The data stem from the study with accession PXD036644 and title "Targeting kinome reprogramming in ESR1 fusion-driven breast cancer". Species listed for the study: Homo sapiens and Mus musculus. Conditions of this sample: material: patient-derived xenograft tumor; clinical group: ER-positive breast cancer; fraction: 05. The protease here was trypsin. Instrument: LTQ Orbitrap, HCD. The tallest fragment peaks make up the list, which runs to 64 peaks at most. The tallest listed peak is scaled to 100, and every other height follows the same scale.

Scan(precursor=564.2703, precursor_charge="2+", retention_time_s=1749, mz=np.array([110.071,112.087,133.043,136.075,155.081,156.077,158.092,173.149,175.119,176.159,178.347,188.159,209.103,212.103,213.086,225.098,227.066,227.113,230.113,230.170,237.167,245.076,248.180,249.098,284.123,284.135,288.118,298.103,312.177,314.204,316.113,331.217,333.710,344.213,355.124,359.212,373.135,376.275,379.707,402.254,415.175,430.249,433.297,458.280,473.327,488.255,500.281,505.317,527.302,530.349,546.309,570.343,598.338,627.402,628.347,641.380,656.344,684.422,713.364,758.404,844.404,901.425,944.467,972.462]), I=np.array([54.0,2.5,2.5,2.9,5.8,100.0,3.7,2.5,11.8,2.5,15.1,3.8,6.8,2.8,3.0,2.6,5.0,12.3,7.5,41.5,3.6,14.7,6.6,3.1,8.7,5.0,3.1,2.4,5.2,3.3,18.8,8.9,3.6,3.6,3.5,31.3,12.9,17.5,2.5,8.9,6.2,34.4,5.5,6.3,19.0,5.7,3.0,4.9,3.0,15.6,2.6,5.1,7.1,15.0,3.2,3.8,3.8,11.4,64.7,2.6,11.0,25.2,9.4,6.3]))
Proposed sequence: [TMT6plex]-EAPADMGAH (very high, 99%)
Formula: C44[13C]4H75N12[15N]O16S; Monoisotopic mass: 1126.5280 Da; Precursor mass error: -1.7 ppm; Backbone bonds with an ion: 8 of 8; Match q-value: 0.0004; Peptide ends: one end was not made by the enzyme; Order taken from the database: none
Explained peaks: 156.077 -> y1, 227.113 -> y2, 284.135 -> y3, 415.175 -> y4, 359.212 -> b1, 430.249 -> b2, 527.302 -> b3, 598.338 -> b4, 713.364 -> b5, 844.404 -> b6, 901.425 -> b7, 972.462 -> b8, 209.103 -> y2-H2O, 331.217 -> a1, 402.254 -> a2, 570.343 -> a4, 944.467 -> a8, 284.123 -> PAD internal, 110.071 -> immonium H, 230.170 -> tag ion